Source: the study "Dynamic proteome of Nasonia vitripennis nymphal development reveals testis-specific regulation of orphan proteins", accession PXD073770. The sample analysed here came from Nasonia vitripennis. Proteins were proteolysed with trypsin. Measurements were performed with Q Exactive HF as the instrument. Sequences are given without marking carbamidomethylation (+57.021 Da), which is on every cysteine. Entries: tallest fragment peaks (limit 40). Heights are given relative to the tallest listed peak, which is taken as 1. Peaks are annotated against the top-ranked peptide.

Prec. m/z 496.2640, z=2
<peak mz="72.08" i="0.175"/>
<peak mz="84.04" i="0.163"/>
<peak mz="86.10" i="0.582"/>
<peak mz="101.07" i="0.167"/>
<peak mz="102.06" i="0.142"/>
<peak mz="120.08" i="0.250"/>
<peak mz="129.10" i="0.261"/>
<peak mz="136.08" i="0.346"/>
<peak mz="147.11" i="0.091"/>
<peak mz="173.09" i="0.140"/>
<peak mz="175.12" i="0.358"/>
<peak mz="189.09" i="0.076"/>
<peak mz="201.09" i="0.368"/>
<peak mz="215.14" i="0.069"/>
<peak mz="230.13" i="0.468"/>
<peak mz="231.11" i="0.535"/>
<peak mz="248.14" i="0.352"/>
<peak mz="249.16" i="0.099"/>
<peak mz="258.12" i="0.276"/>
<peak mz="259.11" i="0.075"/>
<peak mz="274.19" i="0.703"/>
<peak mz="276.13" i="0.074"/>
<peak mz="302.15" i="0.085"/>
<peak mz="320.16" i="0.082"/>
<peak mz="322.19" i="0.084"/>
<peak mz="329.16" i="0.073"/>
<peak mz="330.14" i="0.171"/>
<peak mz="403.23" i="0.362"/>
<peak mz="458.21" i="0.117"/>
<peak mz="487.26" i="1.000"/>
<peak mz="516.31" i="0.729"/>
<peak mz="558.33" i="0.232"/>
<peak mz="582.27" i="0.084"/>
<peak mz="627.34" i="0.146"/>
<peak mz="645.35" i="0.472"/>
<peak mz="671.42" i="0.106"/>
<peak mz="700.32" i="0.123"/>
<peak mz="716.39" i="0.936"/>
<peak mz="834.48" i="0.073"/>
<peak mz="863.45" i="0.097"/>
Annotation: y(1) +R at 175.12, y(2) +V at 274.19, y(3) +E at 403.23, y(4) +L at 516.31, y(5) +E at 645.35, y(6) +A at 716.39, y(7) +F at 863.45, b(2) +QF at 276.13, y(5)-H2O at 627.34, b(2)-H2O at 258.12, b(2)-NH3 at 259.11, b(3)-H2O at 329.16, b(3)-NH3 at 330.14, b(4)-H2O at 458.21, b(6)-H2O at 700.32, a(1) at 101.07, a(2) at 248.14, precursor-H2O 2+ at 487.26, internal AE-CO at 173.09, internal AE at 201.09, imm(V) at 72.08, imm(E-H2O) at 84.04, imm(L/I) at 86.10, imm(E) at 102.06, imm(F) at 120.08
Proposed sequence: QFAELEVR - very high, 99%
Mods: none
Chemical formula: C44H70N12O14
Calculated mass: 990.5134 Da
Intensity explained: 75%
Backbone bonds with an ion: 7 of 7
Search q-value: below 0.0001
Species: Nasonia vitripennis
Order not shown by the fragments: none
Likely also present: GVYIVNVAR, 2+, precursor 495.79. Ions: b(3) at 320.16, y(5) at 558.33, y(6) at 671.42, y(7) at 834.48